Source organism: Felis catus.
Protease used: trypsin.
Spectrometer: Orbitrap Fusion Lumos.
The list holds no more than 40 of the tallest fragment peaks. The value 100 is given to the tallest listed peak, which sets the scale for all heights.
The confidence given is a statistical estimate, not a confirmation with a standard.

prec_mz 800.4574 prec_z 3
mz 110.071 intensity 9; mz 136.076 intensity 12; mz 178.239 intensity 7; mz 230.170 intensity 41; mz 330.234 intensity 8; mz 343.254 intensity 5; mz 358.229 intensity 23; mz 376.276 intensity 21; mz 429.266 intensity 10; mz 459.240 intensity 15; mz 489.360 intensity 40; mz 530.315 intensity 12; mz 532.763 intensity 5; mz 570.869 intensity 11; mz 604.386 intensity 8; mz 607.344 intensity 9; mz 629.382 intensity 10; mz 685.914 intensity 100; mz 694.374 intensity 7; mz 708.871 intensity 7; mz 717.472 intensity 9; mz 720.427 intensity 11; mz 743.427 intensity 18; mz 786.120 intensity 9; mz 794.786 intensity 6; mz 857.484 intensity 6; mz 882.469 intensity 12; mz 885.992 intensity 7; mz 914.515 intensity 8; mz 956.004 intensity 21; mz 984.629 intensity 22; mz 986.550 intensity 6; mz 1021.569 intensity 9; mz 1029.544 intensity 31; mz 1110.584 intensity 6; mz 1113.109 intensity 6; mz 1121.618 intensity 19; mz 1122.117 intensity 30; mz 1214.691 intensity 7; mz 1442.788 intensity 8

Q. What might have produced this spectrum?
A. [+229.1629]-QATVGDIN[+0.9840]TERPGLLDLK[+229.1629]
Match confidence: 0.99

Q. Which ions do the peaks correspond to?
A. y1 at 376.28 | y2 at 489.36 | y3 at 604.39 | y4 at 717.47 | y7 at 984.63 | y8++ at 570.87 | y10++ at 685.91 | y11++ at 743.43 | y13++ at 857.48 | y14++ at 885.99 | y17++ at 1021.57 | b1 at 358.23 | b2 at 429.27 | b3 at 530.32 | b4 at 629.38 | b7 at 914.52 | b8 at 1029.54 | b16++ at 956.00 | a1 at 330.23 | p-NH3+++ at 794.79 | intact tag at 230.17